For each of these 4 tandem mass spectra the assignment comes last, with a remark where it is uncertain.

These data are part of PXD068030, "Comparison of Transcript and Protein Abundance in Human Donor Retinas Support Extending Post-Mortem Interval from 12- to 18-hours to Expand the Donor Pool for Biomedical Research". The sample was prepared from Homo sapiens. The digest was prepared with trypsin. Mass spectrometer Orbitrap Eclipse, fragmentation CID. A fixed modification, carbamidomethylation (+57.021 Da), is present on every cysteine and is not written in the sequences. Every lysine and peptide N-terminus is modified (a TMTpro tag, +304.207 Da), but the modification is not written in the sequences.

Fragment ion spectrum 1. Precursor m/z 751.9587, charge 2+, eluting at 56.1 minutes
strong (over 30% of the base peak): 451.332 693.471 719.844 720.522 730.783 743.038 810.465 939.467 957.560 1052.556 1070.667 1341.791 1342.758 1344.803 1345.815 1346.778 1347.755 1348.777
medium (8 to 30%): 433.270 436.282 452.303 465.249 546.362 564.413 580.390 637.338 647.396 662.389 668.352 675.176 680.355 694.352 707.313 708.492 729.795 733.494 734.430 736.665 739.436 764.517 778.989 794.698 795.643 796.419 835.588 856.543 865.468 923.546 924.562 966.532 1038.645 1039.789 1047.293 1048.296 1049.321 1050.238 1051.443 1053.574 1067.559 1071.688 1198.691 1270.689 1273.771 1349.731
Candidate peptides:
- QLTYLEK 0.99
Labelled peaks: 433.270 b1, 451.332 y1, 546.362 b2, 647.396 b3, 693.471 y3, 810.465 b4, 856.543 y4, 923.546 b5, 924.562 b5 iso1, 957.560 y5, 1052.556 b6, 1053.574 y6-NH3, 1070.667 y6, 1071.688 y6 iso1

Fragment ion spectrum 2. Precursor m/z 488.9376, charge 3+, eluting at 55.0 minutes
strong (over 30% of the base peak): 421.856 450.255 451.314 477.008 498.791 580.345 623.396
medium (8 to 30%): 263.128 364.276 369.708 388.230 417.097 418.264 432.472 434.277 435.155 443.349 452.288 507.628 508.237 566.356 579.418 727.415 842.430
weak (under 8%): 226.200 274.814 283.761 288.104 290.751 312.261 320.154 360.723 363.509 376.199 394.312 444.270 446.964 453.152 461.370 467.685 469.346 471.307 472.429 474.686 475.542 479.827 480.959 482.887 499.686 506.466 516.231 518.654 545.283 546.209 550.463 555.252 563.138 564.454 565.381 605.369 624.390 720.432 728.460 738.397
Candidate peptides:
- FQFDGDK 0.99
Labelled peaks: 369.708 y4++, 434.277 y1-NH3, 435.155 int FDGD, 451.314 y1, 452.288 b1, 566.356 y2, 580.345 b2, 605.369 y3-H2O, 623.396 y3, 624.390 y3 iso1, 727.415 b3, 738.397 y4, 842.430 b4

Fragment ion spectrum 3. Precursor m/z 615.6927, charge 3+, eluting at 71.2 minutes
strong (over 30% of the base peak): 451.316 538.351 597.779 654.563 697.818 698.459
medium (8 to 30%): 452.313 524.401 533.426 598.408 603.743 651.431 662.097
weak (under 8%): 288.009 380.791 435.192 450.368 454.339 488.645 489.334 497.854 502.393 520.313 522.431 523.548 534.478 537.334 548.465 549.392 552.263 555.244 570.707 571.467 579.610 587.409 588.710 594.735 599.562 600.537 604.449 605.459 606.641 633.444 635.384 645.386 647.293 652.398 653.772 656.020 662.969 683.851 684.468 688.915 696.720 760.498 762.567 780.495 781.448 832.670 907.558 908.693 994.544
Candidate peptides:
- SPSAIFSAELSK 0.98
Labelled peaks: 435.192 int FSAE, 451.316 y1, 452.313 y1 iso1, 538.351 y2, 635.384 y9++, 651.431 y3, 994.544 b7

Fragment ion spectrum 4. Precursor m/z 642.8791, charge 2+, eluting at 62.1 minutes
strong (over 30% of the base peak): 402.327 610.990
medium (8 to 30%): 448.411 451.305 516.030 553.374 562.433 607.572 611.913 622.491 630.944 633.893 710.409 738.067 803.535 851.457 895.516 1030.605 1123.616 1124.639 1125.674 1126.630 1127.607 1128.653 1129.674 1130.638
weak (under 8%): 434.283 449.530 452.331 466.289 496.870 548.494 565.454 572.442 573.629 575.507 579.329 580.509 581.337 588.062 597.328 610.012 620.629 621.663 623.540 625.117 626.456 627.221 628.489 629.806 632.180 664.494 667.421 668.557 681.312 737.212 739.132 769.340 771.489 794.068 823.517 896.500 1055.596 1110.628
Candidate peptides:
- EYILSSLR 0.65
Labelled peaks: 579.329 b2-H2O, 597.328 b2, 633.893 precursor-H2O++, 710.409 b3, 823.517 b4, 1110.628 b7